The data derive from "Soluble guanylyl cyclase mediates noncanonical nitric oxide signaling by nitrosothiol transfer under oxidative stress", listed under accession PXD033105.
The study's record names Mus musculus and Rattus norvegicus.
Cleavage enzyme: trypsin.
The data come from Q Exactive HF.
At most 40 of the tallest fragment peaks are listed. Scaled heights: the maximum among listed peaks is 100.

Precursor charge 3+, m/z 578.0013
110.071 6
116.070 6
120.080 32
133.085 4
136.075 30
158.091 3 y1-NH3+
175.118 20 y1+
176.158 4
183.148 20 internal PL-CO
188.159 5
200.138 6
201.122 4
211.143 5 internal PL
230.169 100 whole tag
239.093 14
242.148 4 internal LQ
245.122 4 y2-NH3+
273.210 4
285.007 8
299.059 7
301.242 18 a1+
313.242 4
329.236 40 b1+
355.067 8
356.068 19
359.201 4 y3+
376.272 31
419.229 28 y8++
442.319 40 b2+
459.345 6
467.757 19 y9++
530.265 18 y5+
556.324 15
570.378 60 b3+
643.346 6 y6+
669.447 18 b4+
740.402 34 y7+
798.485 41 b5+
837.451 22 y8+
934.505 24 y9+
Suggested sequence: [TMT6plex]-VLQVEPPPLGNPSR, secure, 99%
Mods: a TMT 6/10/11-plex tag on the N-terminus
Error: -3.5 ppm
From protein: Cytoplasmic tRNA 2-thiolation protein 1 (Ctu1, B1WBV0)
Species: Rattus norvegicus
Stretches of unproven order: G10-N11, P12-S13